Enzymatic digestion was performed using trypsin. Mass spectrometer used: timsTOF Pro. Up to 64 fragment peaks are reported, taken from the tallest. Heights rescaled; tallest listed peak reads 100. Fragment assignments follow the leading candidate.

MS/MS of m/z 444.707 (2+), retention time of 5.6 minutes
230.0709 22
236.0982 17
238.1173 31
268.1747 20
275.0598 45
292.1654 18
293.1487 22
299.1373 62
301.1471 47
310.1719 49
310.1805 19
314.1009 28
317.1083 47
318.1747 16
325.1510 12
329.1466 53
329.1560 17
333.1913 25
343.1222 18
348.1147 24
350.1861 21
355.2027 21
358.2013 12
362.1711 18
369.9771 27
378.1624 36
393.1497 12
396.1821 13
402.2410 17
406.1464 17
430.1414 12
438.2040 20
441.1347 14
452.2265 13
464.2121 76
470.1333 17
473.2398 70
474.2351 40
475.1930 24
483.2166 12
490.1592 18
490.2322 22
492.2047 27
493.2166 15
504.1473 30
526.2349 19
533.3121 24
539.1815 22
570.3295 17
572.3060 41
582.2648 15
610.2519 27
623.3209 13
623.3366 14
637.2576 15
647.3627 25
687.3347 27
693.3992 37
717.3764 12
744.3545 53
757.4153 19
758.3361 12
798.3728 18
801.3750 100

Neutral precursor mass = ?
The expression (m/z − 1.00728) × 2 evaluates to 887.399 Da.

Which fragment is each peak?
ion	m/z
y2-H2O	292.1654
y2-NH3	293.1487
y2	310.1719
b4	317.1083
GGDV internal	329.1466
DVY internal	378.1624
y3	473.2398
y4	572.3060
y5	687.3347
y6	744.3545
y7	801.3750

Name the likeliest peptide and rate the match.
SGGDVYYK
Confidence in the match: confident

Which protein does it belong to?
Fibrinogen gamma chain (fgg, A0A1S3RF10, Salmo salar), residues 96 to 103 (not unique: other genes encoding it, 1).

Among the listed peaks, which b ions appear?
b4.